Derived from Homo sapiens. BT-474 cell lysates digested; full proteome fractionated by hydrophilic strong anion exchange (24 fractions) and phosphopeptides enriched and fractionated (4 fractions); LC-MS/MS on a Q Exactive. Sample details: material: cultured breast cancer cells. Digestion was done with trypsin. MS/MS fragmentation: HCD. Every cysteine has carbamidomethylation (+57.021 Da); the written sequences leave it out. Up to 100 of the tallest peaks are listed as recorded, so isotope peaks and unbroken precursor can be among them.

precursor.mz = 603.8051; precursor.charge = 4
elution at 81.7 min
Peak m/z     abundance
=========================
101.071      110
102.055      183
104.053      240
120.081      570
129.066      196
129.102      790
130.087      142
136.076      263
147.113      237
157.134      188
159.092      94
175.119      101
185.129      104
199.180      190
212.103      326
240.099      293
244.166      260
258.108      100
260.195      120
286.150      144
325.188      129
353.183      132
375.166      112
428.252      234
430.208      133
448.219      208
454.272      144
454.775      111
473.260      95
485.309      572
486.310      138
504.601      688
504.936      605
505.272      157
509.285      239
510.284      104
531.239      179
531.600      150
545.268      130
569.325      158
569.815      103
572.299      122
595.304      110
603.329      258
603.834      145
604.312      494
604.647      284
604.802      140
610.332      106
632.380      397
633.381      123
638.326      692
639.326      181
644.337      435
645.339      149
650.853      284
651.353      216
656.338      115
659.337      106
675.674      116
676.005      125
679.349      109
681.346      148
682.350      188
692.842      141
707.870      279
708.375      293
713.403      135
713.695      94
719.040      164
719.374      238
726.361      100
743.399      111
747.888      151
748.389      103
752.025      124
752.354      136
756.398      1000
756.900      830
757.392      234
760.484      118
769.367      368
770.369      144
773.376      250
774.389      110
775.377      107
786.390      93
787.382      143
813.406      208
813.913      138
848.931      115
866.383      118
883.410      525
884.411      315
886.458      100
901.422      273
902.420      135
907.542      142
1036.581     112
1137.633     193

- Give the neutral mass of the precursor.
  Evaluating 4 × (m/z − 1.00728) gives 2411.191 Da.

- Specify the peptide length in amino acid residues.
  19 residues in total.

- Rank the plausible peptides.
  {"EQIREMNPNYTEFKFPQIK": "secure, 99%"}

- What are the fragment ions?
  y12²⁺ (756.398), y12²⁺ isotope (756.900), y1-H2O (129.102), b5-H2O (638.326), y12³⁺ (504.601), y12³⁺ isotope (504.936), y4 (485.309), F immonium (120.081), b7-H2O (883.410), y5 (632.380), b6-H2O (769.367), internal-NP (212.103), b7-H2O isotope (884.411), y11²⁺ isotope (708.375), b2-H2O (240.099), y10²⁺ (650.853), y11²⁺ (707.870), b7 (901.422), Y immonium (136.076), M immonium (104.053), b4-H2O (509.285), y17³⁺ isotope (719.374), y1 (147.113), y10²⁺ isotope (651.353), y9 (1137.633), a1 (102.055), b5-H2O isotope (639.326), internal-REMN (531.239), y17³⁺ (719.040), y9²⁺ (569.325), y12³⁺ 2nd isotope (505.272), y12-NH3²⁺ (747.888), y16³⁺ (681.346), internal-RE (286.150), y7²⁺ (454.272), b6-H2O isotope (770.369), b6 (787.382), y1-NH3 (130.087), y7 (907.542), y4 isotope (486.310), b7 isotope (902.420), b3-H2O (353.183), y5 isotope (633.381), y2 (260.195), y6 (760.484), b5 (656.338), internal-PNY (375.166), y8 (1036.581), y7²⁺ isotope (454.775), Q immonium (101.071), b4-H2O isotope (510.284), y12-NH3²⁺ isotope (748.389), b2 (258.108)

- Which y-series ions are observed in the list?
  y1, y2, y4, y5, y6, y7, y8, y9, y10, y11, y12, y16 and y17.

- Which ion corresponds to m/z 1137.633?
  The peak at m/z 1137.633 comes from y9, that is, the last 9 residues (TEFKFPQIK), charge 1+.

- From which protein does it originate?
  Glycogen synthase kinase-3 beta (GSK3B, P49841), residues 279 to 297 (other genes whose proteins hold it: 1).